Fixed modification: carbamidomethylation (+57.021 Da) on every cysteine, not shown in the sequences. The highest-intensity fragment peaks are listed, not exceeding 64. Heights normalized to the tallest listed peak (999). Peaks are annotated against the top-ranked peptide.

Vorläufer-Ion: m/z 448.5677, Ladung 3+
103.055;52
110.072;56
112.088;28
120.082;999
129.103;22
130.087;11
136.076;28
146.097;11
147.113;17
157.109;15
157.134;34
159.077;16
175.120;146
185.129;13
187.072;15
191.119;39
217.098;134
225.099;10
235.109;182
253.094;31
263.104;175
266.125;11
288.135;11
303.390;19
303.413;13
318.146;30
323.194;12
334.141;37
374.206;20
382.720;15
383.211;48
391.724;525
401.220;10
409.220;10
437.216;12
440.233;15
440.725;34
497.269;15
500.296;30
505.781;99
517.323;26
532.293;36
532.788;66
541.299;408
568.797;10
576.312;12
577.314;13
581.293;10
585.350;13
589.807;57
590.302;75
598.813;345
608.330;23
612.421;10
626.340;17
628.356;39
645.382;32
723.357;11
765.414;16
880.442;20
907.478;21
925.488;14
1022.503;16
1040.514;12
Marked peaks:
- y1 +R, 175.12
- y4 +SVR, 517.32
- y5 +Q, 645.38
- y5^2, 323.19
- y6^2 +H, 391.72
- y8^2 +LD, 505.78
- y9^2 +A, 541.30
- y10^2 +D, 598.81
- b2 +FD, 263.10
- b3 +A, 334.14
- y1-18, 157.11
- y4-17, 500.30
- y5-17, 628.36
- y6-17, 765.41
- y6-18^2, 382.72
- y6-17^2, 383.21
- y7-17, 880.44
- y7-18^2, 440.23
- y7-17^2, 440.73
- y8-17^2, 497.27
- y9-18^2, 532.29
- y9-17^2, 532.79
- y10-18^2, 589.81
- y10-17^2, 590.30
- a2, 235.11
- int AL-28, 157.13
- int DA-28, 159.08
- int AL, 185.13
- int DA, 187.07
- int DH-28, 225.10
- int DH, 253.09
- int HQ, 266.13
- int ALDH, 437.22
- imm. H, 110.07
- imm. R-17, 112.09
- imm. F, 120.08
Sequences that fit:
1. FDALDHQSVRR	99%
Molecular formula: C57H90N20O18
Calculated mass: 1342.6742 Da
Precursor mass error: +5.3 ppm
Share of listed intensity explained: 86%
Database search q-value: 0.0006
Taxon: Drosophila melanogaster
Specificity: one end was not made by the enzyme
Stretches of unproven order: L4-D5, S8-R10

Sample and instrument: Source species: Drosophila melanogaster. Digestion: trypsin. The method of fragmentation was HCD.